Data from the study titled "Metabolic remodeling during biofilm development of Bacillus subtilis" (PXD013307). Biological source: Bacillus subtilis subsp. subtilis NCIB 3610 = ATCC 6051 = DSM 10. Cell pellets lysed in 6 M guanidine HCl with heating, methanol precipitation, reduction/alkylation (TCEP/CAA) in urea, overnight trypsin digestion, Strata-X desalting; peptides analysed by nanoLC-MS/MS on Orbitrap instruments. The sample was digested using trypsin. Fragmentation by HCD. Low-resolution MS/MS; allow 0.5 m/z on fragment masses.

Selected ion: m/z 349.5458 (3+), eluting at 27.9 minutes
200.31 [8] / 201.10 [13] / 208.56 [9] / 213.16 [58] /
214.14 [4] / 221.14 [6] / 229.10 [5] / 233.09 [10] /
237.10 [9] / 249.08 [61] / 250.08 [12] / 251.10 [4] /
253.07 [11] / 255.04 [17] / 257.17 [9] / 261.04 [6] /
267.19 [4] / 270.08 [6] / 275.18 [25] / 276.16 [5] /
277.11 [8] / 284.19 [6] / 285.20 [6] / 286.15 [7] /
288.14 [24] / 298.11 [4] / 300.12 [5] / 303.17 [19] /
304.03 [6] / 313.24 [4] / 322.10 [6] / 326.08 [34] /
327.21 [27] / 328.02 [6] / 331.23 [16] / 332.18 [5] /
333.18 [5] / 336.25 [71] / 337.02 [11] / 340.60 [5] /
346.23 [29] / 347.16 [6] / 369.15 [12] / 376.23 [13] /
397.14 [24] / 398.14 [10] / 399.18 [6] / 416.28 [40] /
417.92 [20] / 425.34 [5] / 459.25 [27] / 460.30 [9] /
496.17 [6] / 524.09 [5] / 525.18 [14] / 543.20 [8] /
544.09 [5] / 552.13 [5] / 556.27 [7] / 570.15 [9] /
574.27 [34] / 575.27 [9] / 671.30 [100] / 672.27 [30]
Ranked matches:
  VLYPDIAKK: firm
Chemical formula: C50H83N11O13
Precursor error: -1.5 ppm
Cleavages seen: 6 of 8
Protein: Stage 0 sporulation protein A (spo0A, P06534)
Position in protein: 196-204
Residues the ladder does not order: V1-L2
Labelled peaks:
671.30,y6
336.25,y6^2
213.16,b2
574.27,y5
672.27,y6 isotope
346.23,y3
459.25,y4
275.18,y2
288.14,y5^2
417.92,y7^2
376.23,b3
460.30,y4 isotope
237.10,b4^2
575.27,y5 isotope
257.17,y2-H2O